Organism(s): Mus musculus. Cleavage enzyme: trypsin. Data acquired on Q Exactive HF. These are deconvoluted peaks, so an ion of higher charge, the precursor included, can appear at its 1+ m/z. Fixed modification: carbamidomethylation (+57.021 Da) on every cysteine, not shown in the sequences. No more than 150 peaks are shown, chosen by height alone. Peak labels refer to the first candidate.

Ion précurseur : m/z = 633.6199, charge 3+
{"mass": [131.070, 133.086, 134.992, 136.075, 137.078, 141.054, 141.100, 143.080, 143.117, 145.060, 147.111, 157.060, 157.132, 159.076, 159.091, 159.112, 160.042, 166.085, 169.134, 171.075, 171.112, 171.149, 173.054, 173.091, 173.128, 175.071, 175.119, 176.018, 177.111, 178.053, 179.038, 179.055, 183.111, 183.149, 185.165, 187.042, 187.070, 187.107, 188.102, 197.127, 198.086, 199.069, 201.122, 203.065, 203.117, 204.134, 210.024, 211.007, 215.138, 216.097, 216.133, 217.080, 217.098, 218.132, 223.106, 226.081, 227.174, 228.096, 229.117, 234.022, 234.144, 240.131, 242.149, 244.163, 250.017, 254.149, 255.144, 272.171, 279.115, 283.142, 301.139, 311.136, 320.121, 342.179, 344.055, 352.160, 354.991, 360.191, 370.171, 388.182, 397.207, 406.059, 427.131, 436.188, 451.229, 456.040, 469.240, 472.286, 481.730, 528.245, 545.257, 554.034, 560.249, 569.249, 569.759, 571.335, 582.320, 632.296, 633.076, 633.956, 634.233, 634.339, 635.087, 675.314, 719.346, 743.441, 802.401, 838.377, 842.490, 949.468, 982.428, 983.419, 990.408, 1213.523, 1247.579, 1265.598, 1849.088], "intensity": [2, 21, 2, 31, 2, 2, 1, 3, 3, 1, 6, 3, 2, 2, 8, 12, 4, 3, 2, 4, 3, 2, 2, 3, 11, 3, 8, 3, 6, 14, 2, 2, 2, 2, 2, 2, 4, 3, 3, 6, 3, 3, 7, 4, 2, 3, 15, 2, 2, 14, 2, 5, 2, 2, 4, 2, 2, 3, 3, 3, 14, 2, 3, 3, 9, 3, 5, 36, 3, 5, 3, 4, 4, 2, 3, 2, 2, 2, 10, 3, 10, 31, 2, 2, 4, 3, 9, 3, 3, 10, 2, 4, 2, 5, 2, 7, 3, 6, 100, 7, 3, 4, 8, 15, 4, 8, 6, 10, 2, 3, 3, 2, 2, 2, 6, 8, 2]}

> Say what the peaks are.
147.11 (y1 +K) | 234.14 (y2 +S) | 397.21 (y3 +Y) | 528.25 (y4 +M) | 675.31 (y5 +F) | 838.38 (y6 +Y) | 982.43 (y8 +GS) | 216.10 (b2 +NT) | 388.18 (b4 +AT) | 802.40 (b8) | 216.13 (y2-18) | 198.09 (b2-18) | 199.07 (b2-17) | 370.17 (b4-18) | 469.24 (b5-18) | 582.32 (b6-18) | 188.10 (a2) | 136.08 (immonium Y) | 137.08 (immonium Y isotope) | 217.10 (b2 isotope)

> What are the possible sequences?
NTATVLDSDGSYFMYSK 99%

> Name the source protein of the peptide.
Ig gamma-2A chain C region secreted form (P01864), residues 281 to 297; number of other genes with the same peptide: 4.

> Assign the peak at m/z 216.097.
The ion observed at m/z 216.097 is b2. It represents the first 2 residues (NT), charge 1+.